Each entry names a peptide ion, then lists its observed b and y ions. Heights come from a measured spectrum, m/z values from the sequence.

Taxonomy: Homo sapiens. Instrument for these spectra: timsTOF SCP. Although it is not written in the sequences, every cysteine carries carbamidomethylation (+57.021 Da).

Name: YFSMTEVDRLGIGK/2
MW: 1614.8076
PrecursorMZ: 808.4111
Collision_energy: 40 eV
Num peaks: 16
311.139 733 b2
317.218 424 y3
374.240 999 y4
398.171 848 b3
487.324 472 y5
630.259 454 b5
643.425 860 y6
758.452 206 y7
759.302 248 b6
857.520 533 y8
973.397 303 b8
986.563 339 y9
1087.611 520 y10
1218.651 224 y11
1305.683 636 y12
1412.688 406 b12

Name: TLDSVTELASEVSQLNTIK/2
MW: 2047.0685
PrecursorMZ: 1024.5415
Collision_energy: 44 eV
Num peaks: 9
330.166 840 b3
361.245 934 y3
475.287 784 y4
516.266 719 b5
588.372 999 y5
617.314 943 b6
746.357 467 b7
803.462 859 y7
902.531 504 y8

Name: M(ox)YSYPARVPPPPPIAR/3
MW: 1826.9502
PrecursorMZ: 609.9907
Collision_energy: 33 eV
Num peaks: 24
311.106 334 b2
325.703 288 y6^2
374.229 367 y7^2
398.138 202 b3
422.756 415 y8^2
443.200 478 b7^2
456.293 218 y4
492.734 607 b8^2
541.260 324 b9^2
550.340 314 y10^2
553.346 564 y5
561.201 142 b4
589.787 250 b10^2
634.385 905 y12^2
650.398 999 y6
715.917 248 y13^2
747.451 278 y7
759.433 544 y14^2
827.427 137 b15^2
840.965 195 y15^2
844.504 339 y8
885.392 192 b7
943.572 131 y9
984.461 167 b8

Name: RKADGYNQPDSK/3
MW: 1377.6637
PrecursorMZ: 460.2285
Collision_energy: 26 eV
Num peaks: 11
285.203 919 b2
356.240 679 b3
403.201 855 b7^2
446.225 743 y4
467.230 999 b8^2
471.267 464 b4
528.289 512 b5
688.326 176 y6
691.352 855 b6
805.395 496 b7
908.411 616 y8

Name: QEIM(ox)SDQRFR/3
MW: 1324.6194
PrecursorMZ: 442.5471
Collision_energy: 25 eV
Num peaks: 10
303.677 999 y4^2
322.187 384 y2
371.193 392 b3
404.707 771 y6^2
478.224 986 y7^2
478.288 152 y3
534.766 527 y8^2
599.288 645 y9^2
606.347 337 y4
808.406 384 y6

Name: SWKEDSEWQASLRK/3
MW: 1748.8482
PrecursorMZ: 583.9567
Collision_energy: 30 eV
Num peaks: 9
416.298 377 y3
503.330 576 y4
574.367 522 y5
610.307 873 y10^2
624.270 748 b10^2
674.828 622 y11^2
702.426 417 y6
738.876 999 y12^2
862.358 291 b7

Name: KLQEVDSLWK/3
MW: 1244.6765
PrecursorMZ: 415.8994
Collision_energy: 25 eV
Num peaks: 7
333.192 573 y2
370.245 560 b3
446.276 452 y3
499.287 999 b4
533.308 242 y4
598.356 821 b5
648.335 566 y5

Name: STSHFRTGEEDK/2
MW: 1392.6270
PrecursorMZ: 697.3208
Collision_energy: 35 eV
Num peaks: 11
262.140 433 y2
391.182 480 y3
413.178 347 b4
560.246 999 b5
577.246 361 y5
678.294 376 y6
716.347 414 b6
834.395 338 y7
1003.459 295 b9
1132.502 205 b10
1247.529 43 b11

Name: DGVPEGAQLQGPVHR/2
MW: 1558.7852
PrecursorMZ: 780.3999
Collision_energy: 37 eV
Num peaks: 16
312.178 809 y2
369.177 668 b4
508.299 217 y4
555.241 304 b6
565.320 673 y5
626.278 337 b7
693.379 456 y6
754.337 119 b8
806.463 440 y7
867.421 353 b9
934.522 999 y8
995.479 326 b10
1005.559 266 y9
1062.580 206 y10
1191.623 337 y11
1288.676 114 y12

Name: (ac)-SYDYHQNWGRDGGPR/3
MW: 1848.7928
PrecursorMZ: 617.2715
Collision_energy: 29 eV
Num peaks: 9
386.215 658 y4
408.140 767 b3
501.242 403 y5
571.776 999 y10^2
640.306 627 y11^2
708.262 573 b5
779.351 681 y13^2
836.321 372 b6
860.882 511 y14^2

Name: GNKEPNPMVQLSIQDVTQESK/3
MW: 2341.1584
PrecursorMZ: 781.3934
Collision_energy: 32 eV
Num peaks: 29
300.167 500 b3
429.209 519 b4
434.703 519 b8^2
467.727 999 y8^2
524.269 566 y9^2
526.262 926 b5
548.266 899 b10^2
592.294 306 y5
604.808 686 b11^2
640.305 386 b6
648.324 673 b12^2
688.357 979 y12^2
691.362 346 y6
704.866 699 b13^2
768.896 579 b14^2
806.389 513 y7
868.398 506 b8
875.943 473 b16^2
908.959 659 y16^2
926.467 686 b17^2
934.448 67 y8
957.485 440 y17^2
967.467 386 b9
1022.007 579 y18^2
1047.532 206 y9
1095.525 273 b10
1134.564 286 y10
1247.648 67 y11
1295.641 260 b12

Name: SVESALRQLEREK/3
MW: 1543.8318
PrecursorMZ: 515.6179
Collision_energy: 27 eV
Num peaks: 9
432.257 333 y3
536.317 467 y8^2
557.299 344 b10^2
561.299 532 y4
571.836 446 y9^2
615.352 542 y10^2
679.873 999 y11^2
729.407 618 y12^2
802.442 516 y6